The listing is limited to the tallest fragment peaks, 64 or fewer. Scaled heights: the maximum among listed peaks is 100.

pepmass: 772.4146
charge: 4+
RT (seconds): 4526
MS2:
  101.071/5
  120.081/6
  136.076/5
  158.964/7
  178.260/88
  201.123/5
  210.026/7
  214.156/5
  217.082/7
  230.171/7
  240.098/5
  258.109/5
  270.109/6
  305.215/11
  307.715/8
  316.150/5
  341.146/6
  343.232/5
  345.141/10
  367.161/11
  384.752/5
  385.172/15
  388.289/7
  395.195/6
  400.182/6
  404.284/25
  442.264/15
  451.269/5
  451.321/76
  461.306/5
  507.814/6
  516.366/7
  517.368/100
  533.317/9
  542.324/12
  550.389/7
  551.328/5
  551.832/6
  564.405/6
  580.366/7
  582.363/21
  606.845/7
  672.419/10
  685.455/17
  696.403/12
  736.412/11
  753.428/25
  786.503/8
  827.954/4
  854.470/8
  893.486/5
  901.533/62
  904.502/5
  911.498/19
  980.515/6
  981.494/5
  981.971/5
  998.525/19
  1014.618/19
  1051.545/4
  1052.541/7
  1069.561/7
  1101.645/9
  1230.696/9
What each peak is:
- y_1+ +K(tmtpro), 451.321
- y_2+ +M, 582.363
- y_3+ +N, 696.403
- y_4+ +G, 753.428
- y_5+ +T, 854.470
- y_6+ +G, 911.498
- y_7+ +S, 998.525
- y_8+ +A, 1069.561
- b_1+ +(tmtpro)-V, 404.284
- b_2+ +I, 517.368
- b_4+ +PA, 685.455
- b_5+ +T, 786.503
- b_6+ +D, 901.533
- b_7+ +L, 1014.618
- b_8+ +S, 1101.645
- b_9+ +E, 1230.696
- y_4-NH3+, 736.412
- y_6-H2O+, 893.486
- y_7-H2O+, 980.515
- y_7-NH3+, 981.494
- y_8-H2O+, 1051.545
- y_8-NH3+, 1052.541
- internal-LS, 201.123
- internal-TD, 217.082
- internal-EQ-H2O, 240.098
- internal-EQ, 258.109
- internal-DLS, 316.150
- internal-SEQ, 345.141
- internal-PATD, 385.172
- Q immonium, 101.071
- whole tag, 305.215
ID: (tmtpro)-VIPATDLSEQISTAGTEASGTGNMK(tmtpro)
Match probability: 0.99
PTMs: a TMTpro tag on the N-terminus and a TMTpro tag on K25
Mass error: +6.3 ppm
Share of listed intensity explained: 64%
Bond coverage: 16 of 24
Protein: Glycogen phosphorylase, liver form (Pygl, Q9ET01)
Order not fixed by the main ion series: P3-A4, Q10-E17

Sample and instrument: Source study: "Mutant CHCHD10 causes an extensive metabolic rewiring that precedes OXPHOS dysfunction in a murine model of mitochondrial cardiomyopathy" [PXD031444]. This one is from Mus musculus. The sample: material: heart. The protease used was trypsin. Instrument: Orbitrap Fusion Lumos (fragmentation by HCD).